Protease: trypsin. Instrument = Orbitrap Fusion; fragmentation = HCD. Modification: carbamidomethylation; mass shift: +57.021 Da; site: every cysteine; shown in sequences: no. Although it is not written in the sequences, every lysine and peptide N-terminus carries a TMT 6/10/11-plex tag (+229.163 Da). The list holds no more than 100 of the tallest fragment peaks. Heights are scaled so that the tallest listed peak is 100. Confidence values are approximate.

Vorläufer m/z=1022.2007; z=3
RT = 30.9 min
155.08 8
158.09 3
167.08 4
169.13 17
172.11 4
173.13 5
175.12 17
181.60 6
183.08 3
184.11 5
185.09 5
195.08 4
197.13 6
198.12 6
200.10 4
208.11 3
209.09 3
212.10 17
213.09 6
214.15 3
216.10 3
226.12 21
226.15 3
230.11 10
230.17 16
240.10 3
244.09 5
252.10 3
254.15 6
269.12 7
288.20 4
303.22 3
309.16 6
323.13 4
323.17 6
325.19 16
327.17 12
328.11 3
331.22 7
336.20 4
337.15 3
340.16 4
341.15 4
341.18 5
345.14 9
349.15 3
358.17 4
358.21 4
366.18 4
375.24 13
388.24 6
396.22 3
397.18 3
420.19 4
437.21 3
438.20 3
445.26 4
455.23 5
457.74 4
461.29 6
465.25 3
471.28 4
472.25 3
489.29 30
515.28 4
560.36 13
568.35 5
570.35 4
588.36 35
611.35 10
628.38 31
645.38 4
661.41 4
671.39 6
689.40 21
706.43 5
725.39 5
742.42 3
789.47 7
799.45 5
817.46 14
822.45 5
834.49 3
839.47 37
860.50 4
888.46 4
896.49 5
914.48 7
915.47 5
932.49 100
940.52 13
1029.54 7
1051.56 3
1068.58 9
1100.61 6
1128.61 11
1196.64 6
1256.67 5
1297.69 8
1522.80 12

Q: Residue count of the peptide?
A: Its length is 27 residues.

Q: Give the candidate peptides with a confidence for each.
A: TGTVTQDPVQASQPQTQQTPNPGVSLR - very strong

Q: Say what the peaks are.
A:
| m/z | ion |
|---|---|
| 155.08 | internal-PG |
| 158.09 | y1-NH3 |
| 169.13 | internal-PV-CO |
| 172.11 | internal-QA-CO |
| 175.12 | y1 |
| 184.11 | internal-PN-CO |
| 185.09 | internal-DP-CO |
| 197.13 | internal-PV |
| 198.12 | internal-QP-CO |
| 200.10 | internal-QA |
| 212.10 | internal-PN |
| 213.09 | internal-DP |
| 216.10 | internal-SQ |
| 226.12 | internal-QP |
| 230.11 | internal-TQ |
| 230.17 | whole tag |
| 244.09 | internal-QD |
| 254.15 | internal-PGV |
| 269.12 | internal-NPG |
| 288.20 | y2 |
| 303.22 | a1 |
| 309.16 | internal-PNP |
| 325.19 | internal-PVQ |
| 327.17 | internal-PQT |
| 331.22 | b1 |
| 340.16 | internal-QTQ-H2O |
| 341.15 | internal-QDP |
| 341.18 | internal-PGVS |
| 345.14 | internal-TQD |
| 358.17 | internal-QTQ |
| 358.21 | y3-NH3 |
| 366.18 | internal-PNPG |
| 375.24 | y3 |
| 388.24 | b2 |
| 396.22 | internal-PVQA |
| 455.23 | internal-QPQT |
| 461.29 | a3 |
| 465.25 | internal-PNPGV |
| 471.28 | b3-H2O |
| 489.29 | b3 |
| 560.36 | a4 |
| 570.35 | b4-H2O |
| 588.36 | b4 |
| 611.35 | y6-NH3 |
| 628.38 | y6 |
| 661.41 | a5 |
| 671.39 | b5-H2O |
| 689.40 | b5 |
| 725.39 | y7-NH3 |
| 742.42 | y7 |
| 789.47 | a6 |
| 799.45 | b6-H2O |
| 817.46 | b6 |
| 822.45 | y8-NH3 |
| 839.47 | y8 |
| 914.48 | b7-H2O |
| 915.47 | b7-NH3 |
| 932.49 | b7 |
| 940.52 | y9 |
| 1029.54 | b8 |
| 1051.56 | y10-NH3 |
| 1068.58 | y10 |
| 1100.61 | a9 |
| 1128.61 | b9 |
| 1196.64 | y11 |
| 1256.67 | b10 |
| 1297.69 | y12 |
| 1522.80 | y14 |

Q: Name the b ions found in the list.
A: b1, b2, b3, b4, b5, b6, b7, b8, b9 and b10.

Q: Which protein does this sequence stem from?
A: Katanin p80 WD40 repeat-containing subunit B1 (Katnb1, A0A0G2JX20), residues 308 to 334.

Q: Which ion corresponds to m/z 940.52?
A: The ion observed at m/z 940.52 is y9. It represents the last 9 residues (TPNPGVSLR), charge 1+.